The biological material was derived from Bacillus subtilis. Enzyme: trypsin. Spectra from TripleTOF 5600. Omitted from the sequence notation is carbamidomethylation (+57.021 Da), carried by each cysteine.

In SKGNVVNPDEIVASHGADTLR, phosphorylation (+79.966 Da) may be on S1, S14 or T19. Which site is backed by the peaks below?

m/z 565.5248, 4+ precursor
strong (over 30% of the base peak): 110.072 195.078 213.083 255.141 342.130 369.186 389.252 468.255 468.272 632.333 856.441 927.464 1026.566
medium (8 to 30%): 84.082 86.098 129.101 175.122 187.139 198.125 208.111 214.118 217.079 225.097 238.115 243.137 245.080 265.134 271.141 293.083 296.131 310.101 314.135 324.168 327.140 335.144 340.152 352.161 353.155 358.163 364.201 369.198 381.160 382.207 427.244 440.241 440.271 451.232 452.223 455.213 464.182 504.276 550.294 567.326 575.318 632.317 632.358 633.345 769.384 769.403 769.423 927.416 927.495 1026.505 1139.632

S1 accounts for y8 at 856.441, y9 at 927.464 and y11 at 1139.632, which S14 cannot do. Take y3 at 389.252, y6 at 632.333 and y9 at 927.464: this evidence fits S1 and not T19. S(ph)KGNVVNPDEIVASHGADTLR, modified at S1.

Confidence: very high, 99%
Annotated peaks: 84.082 = imm K-NH3, 86.098 = imm L/I, 110.072 = imm H, 175.122 = y1, 198.125 = b2-H3PO4, 255.141 = b3-H3PO4, 271.141 = int(GNV), 340.152 = int(DEI-H2O), 342.130 = int(PDE), 358.163 = int(DEI), 369.186 = b4-H3PO4, 389.252 = y3, 455.213 = int(PDEI), 468.255 = b5-H3PO4, 504.276 = y4, 567.326 = b6-H3PO4, 575.318 = y5, 632.333 = y6, 769.403 = y7, 856.441 = y8, 927.416 = b18-NH3++, 927.464 = y9, 1139.632 = y11